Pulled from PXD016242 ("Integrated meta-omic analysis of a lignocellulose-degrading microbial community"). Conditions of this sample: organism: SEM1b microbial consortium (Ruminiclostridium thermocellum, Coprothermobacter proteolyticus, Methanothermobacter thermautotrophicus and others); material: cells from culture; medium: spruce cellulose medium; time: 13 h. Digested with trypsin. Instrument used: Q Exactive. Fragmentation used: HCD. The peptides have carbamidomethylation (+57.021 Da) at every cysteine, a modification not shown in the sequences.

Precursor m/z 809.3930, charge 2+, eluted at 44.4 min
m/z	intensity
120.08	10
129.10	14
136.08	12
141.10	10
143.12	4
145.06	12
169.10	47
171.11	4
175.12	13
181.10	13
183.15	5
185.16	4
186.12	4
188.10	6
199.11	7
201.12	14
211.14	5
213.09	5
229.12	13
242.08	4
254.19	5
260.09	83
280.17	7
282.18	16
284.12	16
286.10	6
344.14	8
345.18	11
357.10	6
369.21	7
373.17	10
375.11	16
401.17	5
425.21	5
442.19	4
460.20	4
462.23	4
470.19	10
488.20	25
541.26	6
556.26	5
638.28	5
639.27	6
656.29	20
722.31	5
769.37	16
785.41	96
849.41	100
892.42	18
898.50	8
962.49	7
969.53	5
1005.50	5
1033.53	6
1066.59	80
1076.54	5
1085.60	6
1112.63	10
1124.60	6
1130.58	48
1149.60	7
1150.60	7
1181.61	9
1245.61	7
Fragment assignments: b2 145.06, y1 175.12, b3-H2O 242.08, b3 260.09, int. PAI 282.18, int. DPA 284.12, int. DLD 344.14, a4 345.18, b4 373.17, int. GDLD 401.17, a5 460.20, b5-H2O 470.19, b5 488.20, b7-H2O 638.28, y4 639.27, b7 656.29, b8 769.37, y6-CH4SO 785.41, y6 849.41, y7-CH4SO 898.50, y7 962.49, y8-CH4SO 969.53, y8 1033.53, y9-CH4SO 1066.59, y9 1130.58, y10-CH4SO 1181.61, y10 1245.61
Plausible peptides:
1. SGDLDPAIPIWM[+15.9949]MR (55%)
2. SGDLDPAIPIWMM[+15.9949]R (45%)
Too few site-determining ions to place the modification firmly.
Protein: Acetate kinase (ackA, B5Y7W0)
Protein positions: 242-255
Species: Coprothermobacter proteolyticus
Measured neutral mass: 1616.771 Da